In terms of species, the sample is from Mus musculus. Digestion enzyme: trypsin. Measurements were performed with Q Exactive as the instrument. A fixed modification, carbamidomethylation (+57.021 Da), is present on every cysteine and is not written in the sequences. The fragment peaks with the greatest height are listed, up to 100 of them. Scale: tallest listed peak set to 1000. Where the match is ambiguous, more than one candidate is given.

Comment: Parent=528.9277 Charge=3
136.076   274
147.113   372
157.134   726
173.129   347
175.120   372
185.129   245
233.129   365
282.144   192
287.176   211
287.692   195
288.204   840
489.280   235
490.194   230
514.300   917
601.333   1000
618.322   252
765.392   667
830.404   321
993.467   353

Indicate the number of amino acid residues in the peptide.
The peptide is 13 residues long.

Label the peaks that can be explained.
{"136.076": "immonium Y", "157.134": "a_2", "175.120": "y_1", "185.129": "b_2", "288.204": "y_2", "490.194": "int. PYND", "514.300": "y_4", "601.333": "y_5", "830.404": "y_7", "993.467": "y_8"}

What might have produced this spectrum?
ALFYPYNDSPELR, probability 99%

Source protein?
Nebulin (Neb, A0A571BF58), residues 211 to 223; number of other genes with the same peptide: 1.

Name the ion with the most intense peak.
The ion y_5 gives the peak at m/z 601.333; it corresponds to the last 5 residues (SPELR), charge 1+.

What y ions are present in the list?
y1, y2, y4, y5, y7 and y8.

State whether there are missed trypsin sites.
None were missed.